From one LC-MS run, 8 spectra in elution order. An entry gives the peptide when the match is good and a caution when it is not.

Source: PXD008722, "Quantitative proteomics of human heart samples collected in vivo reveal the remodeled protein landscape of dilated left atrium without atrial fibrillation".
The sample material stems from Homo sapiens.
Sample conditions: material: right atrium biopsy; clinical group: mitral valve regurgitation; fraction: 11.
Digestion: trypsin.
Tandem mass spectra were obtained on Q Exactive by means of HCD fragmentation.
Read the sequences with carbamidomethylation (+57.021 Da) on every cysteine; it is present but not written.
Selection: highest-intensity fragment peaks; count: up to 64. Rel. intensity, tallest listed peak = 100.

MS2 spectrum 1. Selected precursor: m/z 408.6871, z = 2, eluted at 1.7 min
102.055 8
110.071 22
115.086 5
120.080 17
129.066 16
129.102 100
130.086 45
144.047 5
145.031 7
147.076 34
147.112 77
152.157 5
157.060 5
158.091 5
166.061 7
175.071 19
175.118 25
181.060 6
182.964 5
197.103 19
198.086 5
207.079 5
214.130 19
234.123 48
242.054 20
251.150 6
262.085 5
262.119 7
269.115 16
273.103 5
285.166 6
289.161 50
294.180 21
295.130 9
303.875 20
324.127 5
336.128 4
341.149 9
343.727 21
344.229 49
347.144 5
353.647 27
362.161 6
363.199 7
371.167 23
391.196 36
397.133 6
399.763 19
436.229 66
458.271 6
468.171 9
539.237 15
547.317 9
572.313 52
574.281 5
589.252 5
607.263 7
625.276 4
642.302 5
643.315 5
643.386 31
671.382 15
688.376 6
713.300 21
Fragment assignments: none
ID: unassigned

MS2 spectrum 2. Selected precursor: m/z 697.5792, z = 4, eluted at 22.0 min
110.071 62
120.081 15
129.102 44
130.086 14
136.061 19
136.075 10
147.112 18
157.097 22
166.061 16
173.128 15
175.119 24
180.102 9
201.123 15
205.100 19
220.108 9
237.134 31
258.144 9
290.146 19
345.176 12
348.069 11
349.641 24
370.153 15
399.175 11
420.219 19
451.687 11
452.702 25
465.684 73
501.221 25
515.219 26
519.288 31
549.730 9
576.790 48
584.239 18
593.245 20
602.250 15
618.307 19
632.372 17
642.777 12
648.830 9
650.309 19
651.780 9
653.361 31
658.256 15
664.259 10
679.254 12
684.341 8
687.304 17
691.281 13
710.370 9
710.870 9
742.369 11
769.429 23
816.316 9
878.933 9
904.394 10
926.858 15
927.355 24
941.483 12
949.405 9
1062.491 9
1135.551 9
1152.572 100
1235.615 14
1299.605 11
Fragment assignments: none
ID: no reliable match

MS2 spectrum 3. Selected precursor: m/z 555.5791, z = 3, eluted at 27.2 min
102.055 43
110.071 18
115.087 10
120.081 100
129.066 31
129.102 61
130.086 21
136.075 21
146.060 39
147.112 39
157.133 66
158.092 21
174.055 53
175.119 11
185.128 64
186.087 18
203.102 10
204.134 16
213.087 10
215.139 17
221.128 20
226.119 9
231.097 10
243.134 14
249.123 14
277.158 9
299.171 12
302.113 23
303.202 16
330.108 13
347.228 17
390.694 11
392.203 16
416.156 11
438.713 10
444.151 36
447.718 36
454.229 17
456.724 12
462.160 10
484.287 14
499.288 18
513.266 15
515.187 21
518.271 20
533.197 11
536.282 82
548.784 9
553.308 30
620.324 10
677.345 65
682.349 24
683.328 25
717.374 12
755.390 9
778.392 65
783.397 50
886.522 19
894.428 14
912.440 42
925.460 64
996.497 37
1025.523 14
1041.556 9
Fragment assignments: none
ID: no peptide assigned

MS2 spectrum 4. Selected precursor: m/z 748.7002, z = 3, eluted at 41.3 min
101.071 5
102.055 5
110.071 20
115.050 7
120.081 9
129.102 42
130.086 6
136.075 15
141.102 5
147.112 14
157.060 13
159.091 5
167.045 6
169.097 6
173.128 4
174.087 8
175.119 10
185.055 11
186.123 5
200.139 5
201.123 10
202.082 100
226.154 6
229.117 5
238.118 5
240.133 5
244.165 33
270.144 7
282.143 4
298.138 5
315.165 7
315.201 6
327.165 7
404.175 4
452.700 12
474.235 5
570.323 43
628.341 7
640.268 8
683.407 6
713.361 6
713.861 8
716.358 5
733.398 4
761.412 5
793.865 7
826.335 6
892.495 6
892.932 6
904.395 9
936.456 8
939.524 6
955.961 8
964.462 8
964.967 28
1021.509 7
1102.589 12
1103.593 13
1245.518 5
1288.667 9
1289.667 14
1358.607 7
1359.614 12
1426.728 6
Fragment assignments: none
ID: unknown

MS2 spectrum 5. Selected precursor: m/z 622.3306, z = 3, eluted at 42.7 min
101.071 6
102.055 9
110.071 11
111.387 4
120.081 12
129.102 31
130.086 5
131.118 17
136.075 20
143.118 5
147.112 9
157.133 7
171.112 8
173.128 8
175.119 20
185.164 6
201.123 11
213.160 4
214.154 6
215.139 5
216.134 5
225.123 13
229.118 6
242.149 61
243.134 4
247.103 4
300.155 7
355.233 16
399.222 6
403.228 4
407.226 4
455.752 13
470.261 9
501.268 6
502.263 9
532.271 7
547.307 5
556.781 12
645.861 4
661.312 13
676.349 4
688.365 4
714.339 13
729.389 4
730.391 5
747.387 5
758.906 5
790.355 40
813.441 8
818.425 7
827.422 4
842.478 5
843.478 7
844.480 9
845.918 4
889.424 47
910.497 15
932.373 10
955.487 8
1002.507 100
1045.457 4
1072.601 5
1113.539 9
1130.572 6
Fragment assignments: y1 (175.119) | y3 (403.228) | y7 (813.441) | y7²⁺ (407.226) | y8 (910.497) | y8²⁺ (455.752) | b6 (714.339) | b7 (827.422) | b8 (955.487) | Imm-Q (101.071) | Imm-E (102.055)
ID: ARELEDLQPPEALVER
Assignment confidence: very likely, 85%
Intensity explained: 14%
Backbone bonds with an ion: 6 of 15
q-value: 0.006
Order not shown by the fragments: A1-D6, P10-L13, V14-E15

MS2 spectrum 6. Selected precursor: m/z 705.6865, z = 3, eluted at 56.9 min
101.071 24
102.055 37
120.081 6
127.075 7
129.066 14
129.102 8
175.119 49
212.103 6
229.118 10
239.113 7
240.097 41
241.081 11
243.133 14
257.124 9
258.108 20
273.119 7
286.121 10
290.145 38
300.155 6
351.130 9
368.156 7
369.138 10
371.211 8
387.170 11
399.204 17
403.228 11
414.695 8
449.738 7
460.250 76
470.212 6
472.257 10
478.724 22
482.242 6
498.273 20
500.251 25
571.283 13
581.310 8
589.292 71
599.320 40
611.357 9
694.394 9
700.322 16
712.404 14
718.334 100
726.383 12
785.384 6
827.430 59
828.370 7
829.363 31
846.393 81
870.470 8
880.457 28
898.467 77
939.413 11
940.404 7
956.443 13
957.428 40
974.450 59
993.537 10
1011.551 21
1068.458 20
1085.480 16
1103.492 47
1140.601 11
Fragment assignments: none
ID: no confident match

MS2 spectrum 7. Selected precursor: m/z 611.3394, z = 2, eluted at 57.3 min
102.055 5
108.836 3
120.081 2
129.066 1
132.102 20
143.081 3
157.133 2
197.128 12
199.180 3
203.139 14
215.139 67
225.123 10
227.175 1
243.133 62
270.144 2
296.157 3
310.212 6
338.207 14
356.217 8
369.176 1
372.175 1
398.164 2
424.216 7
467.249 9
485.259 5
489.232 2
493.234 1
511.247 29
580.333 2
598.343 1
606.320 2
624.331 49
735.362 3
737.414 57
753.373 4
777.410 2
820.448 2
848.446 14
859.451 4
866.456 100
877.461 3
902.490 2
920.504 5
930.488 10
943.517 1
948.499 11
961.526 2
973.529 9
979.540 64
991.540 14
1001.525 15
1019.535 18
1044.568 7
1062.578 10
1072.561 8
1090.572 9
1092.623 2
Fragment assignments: none
ID: no reliable match

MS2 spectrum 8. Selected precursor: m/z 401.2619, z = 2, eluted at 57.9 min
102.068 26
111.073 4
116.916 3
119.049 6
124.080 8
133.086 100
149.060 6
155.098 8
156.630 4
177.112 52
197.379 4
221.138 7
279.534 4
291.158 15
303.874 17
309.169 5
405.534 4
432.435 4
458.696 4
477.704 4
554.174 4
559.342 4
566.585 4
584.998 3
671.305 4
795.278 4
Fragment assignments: none
ID: none found